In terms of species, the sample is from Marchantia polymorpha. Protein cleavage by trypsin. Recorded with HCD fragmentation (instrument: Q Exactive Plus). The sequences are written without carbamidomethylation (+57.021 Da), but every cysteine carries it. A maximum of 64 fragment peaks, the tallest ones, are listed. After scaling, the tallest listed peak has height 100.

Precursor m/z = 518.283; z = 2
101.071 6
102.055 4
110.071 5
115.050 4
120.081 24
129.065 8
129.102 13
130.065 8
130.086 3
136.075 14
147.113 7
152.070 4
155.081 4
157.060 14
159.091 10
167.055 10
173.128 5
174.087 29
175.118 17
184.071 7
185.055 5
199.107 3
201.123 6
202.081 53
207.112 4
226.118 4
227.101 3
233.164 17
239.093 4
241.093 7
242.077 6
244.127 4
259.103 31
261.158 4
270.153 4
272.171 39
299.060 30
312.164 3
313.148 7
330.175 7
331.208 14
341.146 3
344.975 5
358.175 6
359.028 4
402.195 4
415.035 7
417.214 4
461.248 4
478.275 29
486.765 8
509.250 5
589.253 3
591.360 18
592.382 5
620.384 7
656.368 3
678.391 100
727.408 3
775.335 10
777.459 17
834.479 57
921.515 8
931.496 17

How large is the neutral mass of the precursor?
1034.551 Da, found by subtracting 1.00728 from the m/z and multiplying the difference by 2.

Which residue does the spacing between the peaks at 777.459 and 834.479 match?
Gap 57.020: glycine (G), residue mass 57.021.

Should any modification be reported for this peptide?
None.

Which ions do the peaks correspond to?
175.12 [y1+ +R]; 331.21 [y3+ +GV]; 478.28 [y4+ +F]; 591.36 [y5+ +L]; 678.39 [y6+ +S]; 777.46 [y7+ +V]; 834.48 [y8+ +G]; 921.52 [y9+ +S]; 202.08 [b2+ +NS]; 259.10 [b3+ +G]; 358.18 [b4+ +V]; 461.25 [y4-NH3+]; 184.07 [b2-H2O+]; 185.06 [b2-NH3+]; 241.09 [b3-H2O+]; 242.08 [b3-NH3+]; 341.15 [b4-NH3+]; 174.09 [a2+]; 330.18 [a4+]; 173.13 [internal SL-CO]; 201.12 [internal SL]; 226.12 [internal SGV-H2O]; 233.16 [internal LF-CO]; 244.13 [internal SGV]; 261.16 [internal LF]; 120.08 [immonium F]

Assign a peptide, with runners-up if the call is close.
NSGVSLFGVR
Assignment confidence: 99%

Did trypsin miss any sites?
No, none.

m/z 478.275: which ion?
m/z 478.275 is assigned as y4+, that is, the last 4 residues (FGVR), charge 1+.

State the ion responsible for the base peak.
That's y6+ at m/z 678.391, in other words the last 6 residues (SLFGVR), charge 1+.

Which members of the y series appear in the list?
y1, y3, y4, y5, y6, y7, y8 and y9.